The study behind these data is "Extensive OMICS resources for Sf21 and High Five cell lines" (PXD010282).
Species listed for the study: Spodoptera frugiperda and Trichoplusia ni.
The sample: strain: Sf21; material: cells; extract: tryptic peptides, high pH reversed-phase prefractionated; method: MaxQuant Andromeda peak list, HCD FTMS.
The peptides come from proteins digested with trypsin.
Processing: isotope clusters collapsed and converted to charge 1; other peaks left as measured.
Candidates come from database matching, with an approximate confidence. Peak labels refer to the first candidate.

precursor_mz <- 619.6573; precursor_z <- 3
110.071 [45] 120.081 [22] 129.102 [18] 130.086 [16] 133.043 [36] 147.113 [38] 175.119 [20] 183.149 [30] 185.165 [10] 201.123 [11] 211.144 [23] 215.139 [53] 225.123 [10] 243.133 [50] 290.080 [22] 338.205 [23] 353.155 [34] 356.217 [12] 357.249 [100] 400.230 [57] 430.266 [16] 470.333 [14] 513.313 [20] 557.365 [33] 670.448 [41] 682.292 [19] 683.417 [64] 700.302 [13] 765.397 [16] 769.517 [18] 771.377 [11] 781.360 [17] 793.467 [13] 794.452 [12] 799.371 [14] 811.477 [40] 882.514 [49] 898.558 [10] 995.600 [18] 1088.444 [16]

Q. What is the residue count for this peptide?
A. It has 16 residues.

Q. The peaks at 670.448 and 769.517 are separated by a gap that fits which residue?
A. Measured gap 99.069 versus residue mass 99.068: a match to valine (V).

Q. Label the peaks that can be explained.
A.
| m/z | ion |
|---|---|
| 147.113 | y1 +K |
| 357.249 | y3 +PI |
| 470.333 | y4 +L |
| 557.365 | y5 +S |
| 670.448 | y6 +I |
| 769.517 | y7 +V |
| 898.558 | y8 +E |
| 353.155 | b3 +TNH |
| 700.302 | b6 +PYS |
| 799.371 | b7 +V |
| 1088.444 | b9 +C(+57.02)E |
| 129.102 | y1-H2O |
| 130.086 | y1-NH3 |
| 682.292 | b6-H2O |
| 781.360 | b7-H2O |
| 771.377 | a7 |
| 110.071 | imm. H |
| 133.043 | imm. C(cam) |

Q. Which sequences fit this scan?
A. TNHPYSVC(+57.02)EVISLPIK
Confidence in the match: confident, 99%
Lower-ranked matches: none close